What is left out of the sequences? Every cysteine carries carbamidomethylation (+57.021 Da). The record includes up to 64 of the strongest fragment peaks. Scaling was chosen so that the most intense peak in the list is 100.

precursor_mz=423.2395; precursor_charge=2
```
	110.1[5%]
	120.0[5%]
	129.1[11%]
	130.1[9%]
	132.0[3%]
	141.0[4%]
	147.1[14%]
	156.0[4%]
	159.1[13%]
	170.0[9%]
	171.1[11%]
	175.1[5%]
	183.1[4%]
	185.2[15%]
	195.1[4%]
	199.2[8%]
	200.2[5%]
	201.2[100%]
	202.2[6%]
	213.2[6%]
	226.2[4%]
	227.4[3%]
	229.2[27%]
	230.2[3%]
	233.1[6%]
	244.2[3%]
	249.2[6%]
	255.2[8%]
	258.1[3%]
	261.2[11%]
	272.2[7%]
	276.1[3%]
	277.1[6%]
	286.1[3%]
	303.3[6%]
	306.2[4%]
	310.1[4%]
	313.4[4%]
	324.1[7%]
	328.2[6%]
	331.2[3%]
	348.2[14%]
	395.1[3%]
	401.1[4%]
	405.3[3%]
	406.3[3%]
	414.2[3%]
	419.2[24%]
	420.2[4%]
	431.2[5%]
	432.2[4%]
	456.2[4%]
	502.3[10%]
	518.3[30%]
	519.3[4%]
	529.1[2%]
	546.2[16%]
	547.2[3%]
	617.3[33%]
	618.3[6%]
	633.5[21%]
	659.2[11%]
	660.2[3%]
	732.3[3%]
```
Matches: {"DIVVASNK": "99%"}
Precursor mass error: -1.2 ppm
Matched intensity: 50%
Cleavages seen: 6 of 7
Protein: WD repeat-containing protein 62 (WDR62, O43379)
Protein positions: 189-196
Precursor neutral mass: 844.464 Da
Fragment assignments:
* 147.1 = y1
* 261.2 = y2
* 348.2 = y3
* 419.2 = y4
* 518.3 = y5
* 617.3 = y6
* 229.2 = b2
* 328.2 = b3
* 129.1 = y1-H2O
* 310.1 = b3-H2O
* 201.2 = a2
* 420.2 = y4 13C
* 519.3 = y5 13C
* 618.3 = y6 13C

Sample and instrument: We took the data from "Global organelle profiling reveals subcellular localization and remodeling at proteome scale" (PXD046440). Species in the dataset: Homo sapiens and Human coronavirus OC43. The study maps the subcellular location of human proteins by immuno-capture of organelles and subcellular structures from HEK293 cells carrying CRISPR-introduced endogenous tags, followed by mass spectrometry. It also profiles how protein localization changes after infection with coronavirus OC43. A centrifugation-based nuclear/organelle/cytosol fractionation complements the immunoprecipitations. Digestion of the proteins employed trypsin. These are HCD spectra acquired on Orbitrap Fusion Lumos. Low-resolution MS/MS; allow 0.5 m/z on fragment masses.